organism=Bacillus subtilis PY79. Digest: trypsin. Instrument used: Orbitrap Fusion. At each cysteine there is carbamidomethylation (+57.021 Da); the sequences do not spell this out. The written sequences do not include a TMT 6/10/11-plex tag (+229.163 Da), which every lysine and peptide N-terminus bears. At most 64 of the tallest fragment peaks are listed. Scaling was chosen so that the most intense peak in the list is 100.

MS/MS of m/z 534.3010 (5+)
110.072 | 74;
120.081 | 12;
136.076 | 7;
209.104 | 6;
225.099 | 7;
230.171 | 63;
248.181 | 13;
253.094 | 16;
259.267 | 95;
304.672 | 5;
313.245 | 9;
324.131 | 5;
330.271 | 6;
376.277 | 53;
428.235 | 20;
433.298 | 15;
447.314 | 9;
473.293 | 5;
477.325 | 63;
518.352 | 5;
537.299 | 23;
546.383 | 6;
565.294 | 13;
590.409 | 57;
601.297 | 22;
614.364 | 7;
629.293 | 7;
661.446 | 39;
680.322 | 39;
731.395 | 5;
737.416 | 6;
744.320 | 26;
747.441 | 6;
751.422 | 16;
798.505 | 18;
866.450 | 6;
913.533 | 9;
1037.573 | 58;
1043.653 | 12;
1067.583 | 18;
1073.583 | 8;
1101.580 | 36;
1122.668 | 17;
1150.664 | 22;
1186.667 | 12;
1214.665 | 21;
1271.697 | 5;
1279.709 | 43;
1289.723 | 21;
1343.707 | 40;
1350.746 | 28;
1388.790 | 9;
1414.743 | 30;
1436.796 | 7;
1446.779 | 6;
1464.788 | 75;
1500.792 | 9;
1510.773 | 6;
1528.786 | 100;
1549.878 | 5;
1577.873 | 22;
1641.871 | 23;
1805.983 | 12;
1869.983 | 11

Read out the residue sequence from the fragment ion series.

The neutral mass of the precursor (m/z 534.3010, 5+) is 2666.469 Da.

In the y series, reading runs from the C-terminus and begins at water plus a proton (19.018):
y1 376.277: +357.259 = K(+229.16)
y2 477.325: +101.048 = T
y3 590.409: +113.084 = L/I
y4 661.446: +71.037 = A
y5 798.505: +137.059 = H
y6 913.533: +115.028 = D
Between the last y ion and the whole peptide (MH+): 1753.94 = a stretch of undetermined residues

b series, N-terminal residue first, counted from a proton (1.007):
b? 629.293: +628.286 = a stretch of undetermined residues
b? 744.320: +115.027 = D
b? 1101.580: +357.260 = K(+229.16)
b? 1214.665: +113.085 = L/I
b? 1343.707: +129.042 = E
b? 1414.743: +71.036 = A
b? 1528.786: +114.043 = N
b? 1641.871: +113.085 = L/I
b? 1869.983: +228.112 = a gap that may be D + L/I, or E + V, or M + P (this step gives no order)

b 1641.871 plus y 913.533 differs from the neutral mass plus two protons by 113.08 = L/I

What the steps support is <628.286>DKLEANLLDHALTK; they leave the rest open. L is written for L/I.

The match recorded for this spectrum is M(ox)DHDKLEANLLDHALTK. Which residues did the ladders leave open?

628.286: (tmt)-M(ox)DH, 628.284 by calculation
The peptide's calculated mass is 2666.467 Da.

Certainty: almost certain, 99%
Peak assignments: y1 at 376.277, y2 at 477.325, y3 at 590.409, y4 at 661.446, y5 at 798.505, y6 at 913.533, b3 at 629.293, b4 at 744.320, b5 at 1101.580, b6 at 1214.665, b7 at 1343.707, b8 at 1414.743, b9 at 1528.786, b10 at 1641.871, b12 at 1869.983, y8-NH3 at 1122.668, y11-NH3 at 1436.796, y12-NH3 at 1549.878, b2-CH4SO at 428.235, b3-CH4SO at 565.294, b4-CH4SO at 680.322, b6-CH4SO at 1150.664, b7-CH4SO at 1279.709, b8-CH4SO at 1350.746, b9-CH4SO at 1464.788, b9-H2O at 1510.773, b10-CH4SO at 1577.873, b12-CH4SO at 1805.983, a3 at 601.297, a5 at 1073.583, a6 at 1186.667, a9 at 1500.792, internal HA at 209.104, internal DH-CO at 225.099, internal DH at 253.094, internal DHA at 324.131, internal DK at 473.293, imm(H) at 110.072, intact tag at 230.171